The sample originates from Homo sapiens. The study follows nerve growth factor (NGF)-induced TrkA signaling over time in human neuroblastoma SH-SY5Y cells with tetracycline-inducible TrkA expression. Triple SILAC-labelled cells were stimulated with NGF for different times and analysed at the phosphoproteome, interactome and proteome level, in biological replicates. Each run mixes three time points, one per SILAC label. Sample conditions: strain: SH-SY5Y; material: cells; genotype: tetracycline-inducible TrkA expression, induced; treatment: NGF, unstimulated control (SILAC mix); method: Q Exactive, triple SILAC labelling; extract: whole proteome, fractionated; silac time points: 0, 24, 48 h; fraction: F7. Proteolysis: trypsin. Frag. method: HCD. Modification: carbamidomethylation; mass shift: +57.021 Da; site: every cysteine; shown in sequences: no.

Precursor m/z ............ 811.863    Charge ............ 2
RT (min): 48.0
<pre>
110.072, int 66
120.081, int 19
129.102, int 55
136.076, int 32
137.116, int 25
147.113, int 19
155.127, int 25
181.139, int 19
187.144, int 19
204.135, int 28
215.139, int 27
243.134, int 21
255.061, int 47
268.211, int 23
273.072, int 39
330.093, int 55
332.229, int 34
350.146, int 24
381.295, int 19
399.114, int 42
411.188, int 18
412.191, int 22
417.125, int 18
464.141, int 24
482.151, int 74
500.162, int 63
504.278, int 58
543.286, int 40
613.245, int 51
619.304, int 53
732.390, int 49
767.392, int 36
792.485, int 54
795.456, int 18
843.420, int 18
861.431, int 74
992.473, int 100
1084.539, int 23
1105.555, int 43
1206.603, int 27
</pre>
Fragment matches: [(147.113, "y1"), (204.135, "y2"), (332.229, "y3"), (504.278, "y5"), (619.304, "y6"), (732.390, "y7"), (861.431, "y8"), (992.473, "y9"), (1105.555, "y10"), (1206.603, "y11"), (273.072, "b2"), (330.093, "b3"), (417.125, "b4"), (129.102, "y1-H2O"), (843.420, "y8-H2O"), (255.061, "b2-H2O"), (399.114, "b4-H2O"), (500.162, "b5-H2O"), (613.245, "b6-H2O"), (187.144, "internal-TL-CO"), (215.139, "internal-TL"), (243.134, "internal-EI")]
Proposed sequence: [+42.0106]-DDGSTLMEIDGDKGK (confidence 0.99)
Modifications: acetylation on the N-terminus; Calculated mass: 1621.7141 Da; Organism: Homo sapiens; Precursor neutral mass: 1621.711 Da; Order not shown by the fragments: D1-D2, G11-D12